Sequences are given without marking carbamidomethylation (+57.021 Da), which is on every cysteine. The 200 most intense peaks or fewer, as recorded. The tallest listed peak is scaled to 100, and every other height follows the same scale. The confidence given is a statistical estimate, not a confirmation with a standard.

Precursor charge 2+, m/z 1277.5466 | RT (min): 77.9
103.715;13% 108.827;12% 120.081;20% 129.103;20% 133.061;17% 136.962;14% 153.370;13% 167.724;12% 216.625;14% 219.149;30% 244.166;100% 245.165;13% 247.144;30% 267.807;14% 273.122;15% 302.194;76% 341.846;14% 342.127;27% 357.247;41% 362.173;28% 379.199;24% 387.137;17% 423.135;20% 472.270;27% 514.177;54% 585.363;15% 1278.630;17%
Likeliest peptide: VFDCPEDGDLTDDDVM[+15.9949]EIDLPK - high, 90%
Elemental formula: C107H164N24O44S2; Precursor mass error: +0.5 ppm; Taxon: Phaeodactylum tricornutum
Fragment matches: immonium F 120.081 | y1-H2O 129.103 | a2 219.149 | y2 244.166 | b2 247.144 | int PED 342.127 | y3 357.247 | b3 362.173 | int FDC 423.135 | y4 472.270 | int PEDGD 514.177 | y5 585.363

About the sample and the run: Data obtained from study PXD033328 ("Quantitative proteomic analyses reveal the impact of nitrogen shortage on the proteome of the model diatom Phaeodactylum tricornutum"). Species: Phaeodactylum tricornutum. Conditions of this sample: strain: Pt1 CCMP2561; material: cells; time: 7 days. Proteolytic enzyme: trypsin. MS instrument: Q Exactive HF | fragmentation: HCD.